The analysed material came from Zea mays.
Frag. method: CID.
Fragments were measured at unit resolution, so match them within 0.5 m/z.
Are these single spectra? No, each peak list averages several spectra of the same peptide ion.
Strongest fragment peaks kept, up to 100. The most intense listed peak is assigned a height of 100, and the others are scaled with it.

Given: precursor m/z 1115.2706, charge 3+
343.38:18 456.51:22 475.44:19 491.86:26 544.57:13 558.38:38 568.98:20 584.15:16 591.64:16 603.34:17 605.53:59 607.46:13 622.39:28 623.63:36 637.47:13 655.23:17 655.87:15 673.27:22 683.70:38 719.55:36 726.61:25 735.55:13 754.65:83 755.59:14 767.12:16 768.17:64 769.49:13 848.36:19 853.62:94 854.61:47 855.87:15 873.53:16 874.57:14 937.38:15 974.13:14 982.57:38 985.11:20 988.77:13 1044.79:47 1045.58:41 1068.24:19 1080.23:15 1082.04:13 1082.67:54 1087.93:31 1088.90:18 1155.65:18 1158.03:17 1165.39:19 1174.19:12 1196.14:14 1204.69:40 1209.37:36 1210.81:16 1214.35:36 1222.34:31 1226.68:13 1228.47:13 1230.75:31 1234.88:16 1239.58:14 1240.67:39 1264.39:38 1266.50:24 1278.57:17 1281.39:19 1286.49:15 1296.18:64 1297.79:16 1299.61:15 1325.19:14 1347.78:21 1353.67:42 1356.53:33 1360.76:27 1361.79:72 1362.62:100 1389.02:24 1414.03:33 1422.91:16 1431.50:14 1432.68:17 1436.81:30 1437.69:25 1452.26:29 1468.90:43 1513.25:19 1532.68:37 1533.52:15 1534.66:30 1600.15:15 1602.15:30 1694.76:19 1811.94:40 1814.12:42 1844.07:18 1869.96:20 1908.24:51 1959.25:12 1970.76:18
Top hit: [+229.1629]-IILNAVEQVGGIYLVTADHGNAEDM[+15.9949]VK[+229.1629], probability 0.99
Modified residues: a TMT 6/10/11-plex tag on the N-terminus, oxidation on M25 and a TMT 6/10/11-plex tag on K27 | Elemental formula: C142[13C]8H245N35[15N]2O46S | Theoretical neutral mass: 3342.7899 Da | Matched intensity: 29% | Cleavages seen: 16 of 26 | Order taken from the database: L3-N4, Q8-V9, G10-I12, Y13-V15, H19-N21, E23-D24, V26-K27
Matched peaks: b1 343.38, b2 456.51, y2 475.44, y3 622.39, y9++ 623.63, b4 683.70, b5 754.65, b5 M+1 755.59, y12++ 767.12, b6 853.62, b6 M+1 854.61, y6 937.38, b7 982.57, y18++ 1068.24, b22-H2O++ 1230.75, b22++ 1239.58, y10 1360.76, b24++ 1361.79, y11 1431.50, b12 1436.81, b12 M+1 1437.69, y12 1532.68, y12 M+1 1533.52, b15 1811.94